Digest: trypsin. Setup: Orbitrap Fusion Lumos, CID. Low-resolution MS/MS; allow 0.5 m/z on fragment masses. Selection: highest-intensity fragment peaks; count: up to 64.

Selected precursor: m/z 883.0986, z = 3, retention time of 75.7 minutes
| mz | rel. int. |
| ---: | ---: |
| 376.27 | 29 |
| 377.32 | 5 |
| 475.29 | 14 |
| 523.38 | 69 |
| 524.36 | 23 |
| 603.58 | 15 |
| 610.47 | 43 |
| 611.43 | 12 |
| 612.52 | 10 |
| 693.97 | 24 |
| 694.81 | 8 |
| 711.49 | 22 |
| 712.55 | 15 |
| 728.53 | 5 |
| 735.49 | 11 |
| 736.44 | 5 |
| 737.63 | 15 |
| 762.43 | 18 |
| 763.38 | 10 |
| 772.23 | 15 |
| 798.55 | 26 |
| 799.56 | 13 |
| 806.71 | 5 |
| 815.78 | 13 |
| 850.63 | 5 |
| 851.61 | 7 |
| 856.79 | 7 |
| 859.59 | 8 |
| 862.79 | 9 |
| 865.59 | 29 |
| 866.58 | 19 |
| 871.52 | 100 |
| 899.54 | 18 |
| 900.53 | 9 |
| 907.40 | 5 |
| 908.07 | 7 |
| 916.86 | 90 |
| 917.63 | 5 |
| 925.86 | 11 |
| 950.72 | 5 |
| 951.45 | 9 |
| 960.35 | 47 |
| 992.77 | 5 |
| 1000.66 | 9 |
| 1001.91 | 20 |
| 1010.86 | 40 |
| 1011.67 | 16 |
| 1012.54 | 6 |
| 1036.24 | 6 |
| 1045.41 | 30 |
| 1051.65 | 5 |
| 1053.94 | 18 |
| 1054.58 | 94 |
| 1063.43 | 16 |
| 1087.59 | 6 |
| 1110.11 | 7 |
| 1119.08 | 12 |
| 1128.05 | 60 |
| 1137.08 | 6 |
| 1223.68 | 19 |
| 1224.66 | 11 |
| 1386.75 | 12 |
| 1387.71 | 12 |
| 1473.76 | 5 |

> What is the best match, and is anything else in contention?
(+229.16)-GSTPYSQDSAYSSSTTSTSFK(+229.16)
ID confidence: 99%
Competing matches: none found

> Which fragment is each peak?
376.27 (y1); 523.38 (y2); 610.47 (y3); 711.49 (y4); 798.55 (y5); 899.54 (y6); 1000.66 (y7); 475.29 (b3); 735.49 (b5); 950.72 (b7); 1223.68 (b10); 1386.75 (b11); 693.97 (b11^2); 1473.76 (b12); 737.63 (b12^2); 925.86 (b16^2); 1063.43 (b19^2); 603.58 (b10-18^2); 728.53 (b12-18^2); 1010.86 (b18-18^2); 377.32 (y1 M+1); 524.36 (y2 M+1); 611.43 (y3 M+1); 736.44 (b5 M+1); 799.56 (y5 M+1); 900.53 (y6 M+1); 1224.66 (b10 M+1); 1387.71 (b11 M+1)